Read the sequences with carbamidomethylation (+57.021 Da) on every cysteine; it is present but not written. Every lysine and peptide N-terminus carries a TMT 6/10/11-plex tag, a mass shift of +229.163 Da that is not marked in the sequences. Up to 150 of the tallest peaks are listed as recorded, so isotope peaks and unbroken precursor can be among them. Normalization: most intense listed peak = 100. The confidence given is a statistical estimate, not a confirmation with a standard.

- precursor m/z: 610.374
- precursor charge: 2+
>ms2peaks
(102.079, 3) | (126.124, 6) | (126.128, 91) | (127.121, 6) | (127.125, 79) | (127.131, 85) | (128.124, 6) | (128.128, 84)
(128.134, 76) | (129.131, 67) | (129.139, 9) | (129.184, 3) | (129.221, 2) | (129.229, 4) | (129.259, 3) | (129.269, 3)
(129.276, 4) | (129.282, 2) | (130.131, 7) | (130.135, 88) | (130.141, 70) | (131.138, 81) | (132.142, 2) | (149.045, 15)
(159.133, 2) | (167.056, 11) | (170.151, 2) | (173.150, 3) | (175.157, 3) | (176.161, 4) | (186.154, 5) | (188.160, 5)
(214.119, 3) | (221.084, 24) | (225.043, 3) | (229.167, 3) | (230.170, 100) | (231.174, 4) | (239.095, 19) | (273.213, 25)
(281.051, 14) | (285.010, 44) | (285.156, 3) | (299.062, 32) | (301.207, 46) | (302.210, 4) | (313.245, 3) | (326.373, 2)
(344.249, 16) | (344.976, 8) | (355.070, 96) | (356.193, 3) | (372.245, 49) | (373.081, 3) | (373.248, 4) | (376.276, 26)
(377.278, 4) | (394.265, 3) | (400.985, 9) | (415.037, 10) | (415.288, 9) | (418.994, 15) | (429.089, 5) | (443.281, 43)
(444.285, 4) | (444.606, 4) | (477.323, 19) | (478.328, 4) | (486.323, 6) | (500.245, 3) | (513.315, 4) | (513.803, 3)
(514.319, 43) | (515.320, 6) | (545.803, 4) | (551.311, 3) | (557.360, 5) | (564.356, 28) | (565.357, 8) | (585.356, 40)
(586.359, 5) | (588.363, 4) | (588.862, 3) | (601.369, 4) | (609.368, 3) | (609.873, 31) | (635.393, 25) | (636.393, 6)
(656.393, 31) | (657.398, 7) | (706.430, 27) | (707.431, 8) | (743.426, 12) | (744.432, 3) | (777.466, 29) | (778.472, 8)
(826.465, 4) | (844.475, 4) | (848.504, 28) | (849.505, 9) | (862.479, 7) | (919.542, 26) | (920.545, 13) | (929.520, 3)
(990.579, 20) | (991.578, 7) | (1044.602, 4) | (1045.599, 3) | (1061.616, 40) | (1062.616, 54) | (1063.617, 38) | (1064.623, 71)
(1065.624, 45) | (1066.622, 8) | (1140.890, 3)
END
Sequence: AAAAAASTK
Certainty: secure, 99%
Matched intensity: 67%
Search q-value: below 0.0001
Organism: Rattus norvegicus
Measured neutral mass: 1218.733 Da
Stretches of unproven order: none
Annotated peaks: 376.276: y1, 477.323: y2, 564.356: y3, 635.393: y4, 706.430: y5, 777.466: y6, 848.504: y7, 919.542: y8, 301.207: b1, 372.245: b2, 443.281: b3, 514.319: b4, 585.356: b5, 656.393: b6, 743.426: b7, 844.475: b8, 826.465: b8-H2O, 273.213: a1, 344.249: a2, 415.288: a3, 486.323: a4, 557.360: a5, 601.369: precursor-H2O++, 214.119: AAA internal, 285.156: AAAA internal, 230.170: tag ion, 126.124: tag reporter, 126.128: tag reporter, 127.121: tag reporter, 127.125: tag reporter, 127.131: tag reporter, 128.124: tag reporter, 128.128: tag reporter, 128.134: tag reporter, 129.131: tag reporter, 129.139: tag reporter, 130.131: tag reporter, 130.135: tag reporter, 130.141: tag reporter, 131.138: tag reporter, 132.142: tag reporter M+1, 231.174: tag ion M+1, 302.210: b1 M+1, 373.248: b2 M+1, 377.278: y1 M+1, 444.285: b3 M+1, 478.328: y2 M+1, 515.320: b4 M+1, 565.357: y3 M+1, 586.359: b5 M+1, 636.393: y4 M+1, 657.398: b6 M+1, 707.431: y5 M+1, 744.432: b7 M+1, 778.472: y6 M+1, 849.505: y7 M+1, 920.545: y8 M+1

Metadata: Sample source (organism): Rattus norvegicus. The sample: strain: INS-1E; material: cell lysate; medium: Krebs-Ringer bicarbonate HEPES buffer; multiplexed conditions: high glucose 16.7 mM and low glucose 2.5 mM at 5, 30 and 60 min. The digestion used trypsin. Instrument = LTQ Orbitrap Elite.